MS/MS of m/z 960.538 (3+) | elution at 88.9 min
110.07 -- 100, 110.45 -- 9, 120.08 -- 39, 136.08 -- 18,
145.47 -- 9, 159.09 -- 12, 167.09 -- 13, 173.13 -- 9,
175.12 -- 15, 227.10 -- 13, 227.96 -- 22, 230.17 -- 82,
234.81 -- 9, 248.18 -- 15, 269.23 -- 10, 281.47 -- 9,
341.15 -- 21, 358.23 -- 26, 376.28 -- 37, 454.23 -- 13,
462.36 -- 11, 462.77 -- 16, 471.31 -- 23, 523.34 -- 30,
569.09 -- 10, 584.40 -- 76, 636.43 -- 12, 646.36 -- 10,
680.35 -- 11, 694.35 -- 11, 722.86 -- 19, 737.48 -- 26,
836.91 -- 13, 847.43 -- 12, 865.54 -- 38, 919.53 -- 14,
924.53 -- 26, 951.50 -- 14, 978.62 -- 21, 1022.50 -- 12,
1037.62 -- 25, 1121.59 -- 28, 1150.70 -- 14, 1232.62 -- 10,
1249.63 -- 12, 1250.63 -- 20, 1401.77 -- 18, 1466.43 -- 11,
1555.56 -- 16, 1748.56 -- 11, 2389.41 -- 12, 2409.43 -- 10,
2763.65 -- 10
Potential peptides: {"[+229.1629]-QLLPENLLAAADGNDHIQTIFK[+229.1629]": 0.99}
Chemical formula: C124[13C]8H213N31[15N]2O38 | Calculated monoisotopic mass: 2878.5958 Da | Share of listed intensity explained: 60% | Cleavages seen: 13 of 21
Fragment matches: H immonium = 110.07, F immonium = 120.08, int(PE) = 227.10, tag ion = 230.17, int(PEN) = 341.15, b1 = 358.23, y1 = 376.28, int(LPEN) = 454.23, b2 = 471.31, y2 = 523.34, b3 = 584.40, y3 = 636.43, y4 = 737.48, y5 = 865.54, b6 = 924.53, b16^2+ = 951.50, y6 = 978.62, b7 = 1037.62, b8 = 1150.70, y10 = 1401.77

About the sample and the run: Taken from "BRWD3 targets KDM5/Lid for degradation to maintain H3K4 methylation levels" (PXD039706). Biological source: Drosophila melanogaster. Conditions of this sample: material: embryos; time: 18-24 h after egg laying; extract: anti-HA immunoprecipitation; mixed conditions: BRWD3-HA IP and Oregon-R control IP, 3 replicates each. The protease here was trypsin. Measured on Orbitrap Fusion (HCD).